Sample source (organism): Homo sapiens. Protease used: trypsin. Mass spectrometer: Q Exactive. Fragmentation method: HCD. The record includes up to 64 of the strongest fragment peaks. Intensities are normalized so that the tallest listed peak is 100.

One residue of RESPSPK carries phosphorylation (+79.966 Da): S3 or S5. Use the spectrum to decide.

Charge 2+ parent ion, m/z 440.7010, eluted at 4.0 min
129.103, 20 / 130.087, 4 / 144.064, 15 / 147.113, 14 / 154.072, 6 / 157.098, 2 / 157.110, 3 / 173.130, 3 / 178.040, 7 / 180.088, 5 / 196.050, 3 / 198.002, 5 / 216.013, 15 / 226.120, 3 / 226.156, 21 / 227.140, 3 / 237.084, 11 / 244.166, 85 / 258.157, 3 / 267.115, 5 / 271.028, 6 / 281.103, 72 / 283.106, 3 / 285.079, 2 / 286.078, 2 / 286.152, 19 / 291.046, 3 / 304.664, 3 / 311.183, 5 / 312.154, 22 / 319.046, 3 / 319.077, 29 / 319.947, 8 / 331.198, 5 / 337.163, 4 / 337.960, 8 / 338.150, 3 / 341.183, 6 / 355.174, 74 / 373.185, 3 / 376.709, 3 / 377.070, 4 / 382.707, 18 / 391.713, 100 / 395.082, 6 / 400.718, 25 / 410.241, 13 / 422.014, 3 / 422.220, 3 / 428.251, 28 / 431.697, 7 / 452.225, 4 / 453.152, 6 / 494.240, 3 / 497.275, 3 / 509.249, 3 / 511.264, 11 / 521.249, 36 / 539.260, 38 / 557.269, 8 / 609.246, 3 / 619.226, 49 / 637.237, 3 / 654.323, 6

The signal assigned to y3 at 331.198, y4 at 428.251 and b3 at 453.152 is compatible with S3 and not with S5. Localized to S3: RES[Phospho]PSPK.

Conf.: near certain, 99%
Ion assignments:
147.113  y1
244.166  y2
331.198  y3
428.251  y4
286.152  b2
453.152  b3
637.237  b5
129.103  y1-H2O
130.087  y1-NH3
226.156  y2-H2O
227.140  y2-NH3
410.241  y4-H2O
497.275  y5-H3PO4
355.174  b3-H3PO4
452.225  b4-H3PO4
539.260  b5-H3PO4
619.226  b5-H2O
258.157  a2
391.713  precursor-H3PO4²⁺
431.697  precursor-H2O²⁺